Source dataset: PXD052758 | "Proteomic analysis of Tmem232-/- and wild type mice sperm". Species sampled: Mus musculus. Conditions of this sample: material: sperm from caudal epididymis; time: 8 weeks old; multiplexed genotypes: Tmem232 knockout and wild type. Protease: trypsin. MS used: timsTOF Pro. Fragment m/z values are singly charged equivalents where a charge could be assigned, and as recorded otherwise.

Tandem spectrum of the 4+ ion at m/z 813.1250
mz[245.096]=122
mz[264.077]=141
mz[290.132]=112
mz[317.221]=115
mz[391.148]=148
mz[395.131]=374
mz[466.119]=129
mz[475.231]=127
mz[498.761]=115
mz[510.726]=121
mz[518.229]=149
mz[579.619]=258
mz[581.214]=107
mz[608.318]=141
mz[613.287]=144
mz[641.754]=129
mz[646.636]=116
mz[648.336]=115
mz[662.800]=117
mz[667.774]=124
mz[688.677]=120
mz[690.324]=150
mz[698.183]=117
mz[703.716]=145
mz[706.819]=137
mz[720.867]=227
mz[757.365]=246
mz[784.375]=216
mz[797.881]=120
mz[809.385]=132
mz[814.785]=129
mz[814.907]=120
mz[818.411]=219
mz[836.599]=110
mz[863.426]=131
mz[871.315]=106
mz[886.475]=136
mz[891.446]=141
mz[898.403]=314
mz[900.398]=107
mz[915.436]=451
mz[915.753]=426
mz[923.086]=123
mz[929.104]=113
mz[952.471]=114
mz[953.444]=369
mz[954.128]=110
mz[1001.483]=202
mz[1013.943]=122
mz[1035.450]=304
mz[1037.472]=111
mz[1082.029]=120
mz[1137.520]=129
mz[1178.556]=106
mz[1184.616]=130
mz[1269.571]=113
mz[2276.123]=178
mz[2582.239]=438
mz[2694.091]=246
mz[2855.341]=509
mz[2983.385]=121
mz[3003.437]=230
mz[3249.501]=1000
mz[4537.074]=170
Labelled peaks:
- 290.132: internal-STT
- 391.148: internal-C(cam)MV
- 395.131: b3
- 518.229: y8++
- 688.677: y18+++
- 898.403: y7
- 952.471: y24+++
- 1001.483: y25+++
- 1035.450: y8
- 1269.571: b22++
- 2582.239: y22
- 2855.341: y24
Candidates, best first:
* SC(cam)FLC(cam)MVC(cam)KKNLDSTTVAVHGEEIYC(cam)K, good
Molecular formula: C137H221N37O44S5; Monoisotopic mass: 3248.4797 Da; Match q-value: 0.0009; Protein: Cysteine and glycine-rich protein 1 (Csrp1, P97315); Protein positions: 33-59; Measured neutral mass: 3248.471 Da